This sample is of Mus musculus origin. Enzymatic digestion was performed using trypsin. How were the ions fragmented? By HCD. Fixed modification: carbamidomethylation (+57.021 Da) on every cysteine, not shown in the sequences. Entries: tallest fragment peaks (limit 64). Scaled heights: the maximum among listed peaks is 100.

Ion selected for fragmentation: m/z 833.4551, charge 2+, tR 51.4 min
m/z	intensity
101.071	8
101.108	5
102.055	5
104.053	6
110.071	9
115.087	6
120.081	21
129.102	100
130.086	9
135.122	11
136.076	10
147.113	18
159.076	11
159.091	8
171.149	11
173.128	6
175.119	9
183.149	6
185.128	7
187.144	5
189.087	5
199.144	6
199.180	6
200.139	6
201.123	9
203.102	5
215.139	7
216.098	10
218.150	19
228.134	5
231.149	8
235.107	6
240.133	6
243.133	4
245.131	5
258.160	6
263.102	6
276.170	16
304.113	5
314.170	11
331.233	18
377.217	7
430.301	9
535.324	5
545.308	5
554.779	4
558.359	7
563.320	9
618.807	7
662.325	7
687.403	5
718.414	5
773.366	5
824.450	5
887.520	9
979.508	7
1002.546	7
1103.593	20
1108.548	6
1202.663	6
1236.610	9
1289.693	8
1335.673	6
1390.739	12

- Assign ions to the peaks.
  - y1 +K, 147.113
- y2 +A, 218.150
- y3 +L, 331.233
- y4 +V, 430.301
- y5 +Q, 558.359
- y6 +E, 687.403
- y8 +SL, 887.520
- y9 +D, 1002.546
- y10 +T, 1103.593
- y11 +V, 1202.663
- y12 +S, 1289.693
- y13 +T, 1390.739
- b2 +KF, 276.170
- b3 +T, 377.217
- b5 +SV, 563.320
- b9, 979.508
- b10 +E, 1108.548
- b10^2, 554.779
- b11 +Q, 1236.610
- b11^2, 618.807
- b12 +V, 1335.673
- y1-H2O, 129.102
- y1-NH3, 130.086
- y2-H2O, 200.139
- y2-NH3, 201.123
- b2-H2O, 258.160
- b5-H2O, 545.308
- a1, 101.108
- a5, 535.324
- prec-H2O^2, 824.450
- internal-LA, 185.128
- internal-TS, 189.087
- internal-LE-CO, 215.139
- internal-QV, 228.134
- internal-LE, 243.133
- internal-TDS, 304.113
- Q immonium, 101.071
- E immonium, 102.055
- F immonium, 120.081

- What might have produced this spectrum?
  * KFTSVTDSLEQVLAK (0.99)

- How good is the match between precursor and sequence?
  Theoretical m/z = 833.4565, thus error = -1.7 ppm.

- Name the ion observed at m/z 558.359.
  That peak, m/z 558.359, is y5: the last 5 residues (QVLAK), charge 1+.

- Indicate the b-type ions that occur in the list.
  b2, b3, b5, b9, b10, b11 and b12.

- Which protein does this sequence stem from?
  Nebulin (Neb, A0A571BF58), residues 2936 to 2950.